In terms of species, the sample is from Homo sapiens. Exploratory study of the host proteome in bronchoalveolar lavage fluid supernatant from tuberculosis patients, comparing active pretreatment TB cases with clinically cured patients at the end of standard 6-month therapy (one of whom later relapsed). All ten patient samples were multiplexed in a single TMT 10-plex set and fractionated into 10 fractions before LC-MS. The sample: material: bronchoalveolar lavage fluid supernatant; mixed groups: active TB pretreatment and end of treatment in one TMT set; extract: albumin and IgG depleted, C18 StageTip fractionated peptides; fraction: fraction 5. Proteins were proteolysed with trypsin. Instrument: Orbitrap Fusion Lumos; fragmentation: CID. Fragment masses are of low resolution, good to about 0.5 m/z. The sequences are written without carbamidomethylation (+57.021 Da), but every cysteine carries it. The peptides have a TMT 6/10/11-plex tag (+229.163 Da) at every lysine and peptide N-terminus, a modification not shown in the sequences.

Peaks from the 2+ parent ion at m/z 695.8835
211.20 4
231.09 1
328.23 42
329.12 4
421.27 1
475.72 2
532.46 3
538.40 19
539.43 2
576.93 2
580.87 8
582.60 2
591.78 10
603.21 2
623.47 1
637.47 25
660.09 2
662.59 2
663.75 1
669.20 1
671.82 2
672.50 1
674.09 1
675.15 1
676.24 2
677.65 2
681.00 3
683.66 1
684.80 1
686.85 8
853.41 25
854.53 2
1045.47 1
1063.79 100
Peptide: AACASYPIPLV
Conf.: firm, 99%
Formula: C61[13C]4H104N13[15N]O17S | Cleavages seen: 3 of 10 | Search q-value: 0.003 | Taxon: Homo sapiens | Neutral mass: 1389.752 Da | Stretches of unproven order: A1-C3, A4-Y6, P7-I8, P9-V11
Fragment assignments:
y3+ 328.23
y5+ 538.40
b3+ 532.46
b6+ 853.41
b8+ 1063.79
p-H2O++ 686.85
y5+ isotope 539.43
b6+ isotope 854.53